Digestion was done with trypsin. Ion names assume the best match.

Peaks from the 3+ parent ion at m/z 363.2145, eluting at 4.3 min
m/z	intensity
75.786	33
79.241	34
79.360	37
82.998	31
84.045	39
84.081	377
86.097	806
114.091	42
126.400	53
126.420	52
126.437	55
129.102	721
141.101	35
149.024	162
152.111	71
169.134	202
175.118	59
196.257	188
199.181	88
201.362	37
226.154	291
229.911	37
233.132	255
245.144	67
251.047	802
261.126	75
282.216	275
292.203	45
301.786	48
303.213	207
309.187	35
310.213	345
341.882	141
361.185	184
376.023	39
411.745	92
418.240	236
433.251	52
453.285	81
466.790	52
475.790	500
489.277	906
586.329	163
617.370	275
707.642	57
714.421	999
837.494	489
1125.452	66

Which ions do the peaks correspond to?
303.213	y2
152.111	y2++
418.240	y3
489.277	y4
245.144	y4++
617.370	y5
309.187	y5++
714.421	y6
261.126	b2
129.102	y1-H2O
310.213	b3-CH4SO
233.132	a2
341.882	precursor-CH4SO+++
84.081	imm. K-NH3
86.097	imm. L/I

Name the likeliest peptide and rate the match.
M(ox)LIPKADRK
Conf.: 0.99

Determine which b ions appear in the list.
b2.

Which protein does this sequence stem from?
Plectin/eS10 N-terminal domain-containing protein (SMACR_06733, A0A8S8ZTD6), residues 45 to 53.

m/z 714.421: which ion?
The ion y6 accounts for m/z 714.421: the last 6 residues (PKADRK), charge 1+.